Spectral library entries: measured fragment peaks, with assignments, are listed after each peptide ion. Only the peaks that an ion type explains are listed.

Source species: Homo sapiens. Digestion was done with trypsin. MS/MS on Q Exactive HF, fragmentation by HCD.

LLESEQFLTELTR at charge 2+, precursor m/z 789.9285
[120.081,287] imm. F; [175.119,487] y1; [199.180,1000] a2; [227.175,629] b2; [276.166,124] y2; [425.240,86] b4-H2O
[518.297,187] y4; [619.335,351] y5; [732.427,486] y6; [1007.550,468] y8; [1136.592,227] y9; [1206.599,75] y10-NH3
[1223.624,538] y10; [1334.652,104] y11-H2O; [1335.645,108] y11-NH3; [1352.671,485] y11
Match probability: 99%

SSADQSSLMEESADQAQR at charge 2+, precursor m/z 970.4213
[147.077,65] a2; [157.062,78] b2-H2O; [175.073,108] b2; [175.119,611] y1; [187.073,81] AD internal; [216.099,90] QS internal
[228.097,190] b3-H2O; [244.092,188] DQ internal; [246.109,75] b3; [303.176,173] y2; [315.127,146] ADQ internal; [343.124,67] b4-H2O
[361.134,268] b4; [374.214,213] y3; [402.164,108] SADQ internal; [471.185,148] b5-H2O; [485.250,92] y4-NH3; [489.196,172] b5
[502.274,496] y4; [558.221,111] b6-H2O; [576.232,102] b6; [600.278,154] y5-NH3; [617.301,255] y5; [645.251,73] b7-H2O
[688.335,281] y6; [758.342,161] b8-H2O; [775.368,577] y7; [886.408,88] y8-H2O; [887.390,57] y8-NH3; [904.410,536] y8
[907.395,64] b9; [1015.455,105] y9-H2O; [1033.454,860] y9; [1146.470,59] y10-H2O; [1147.482,72] y10-NH3; [1164.493,1000] y10
[1277.577,366] y11; [1364.609,493] y12; [1451.646,464] y13
Match probability: 99%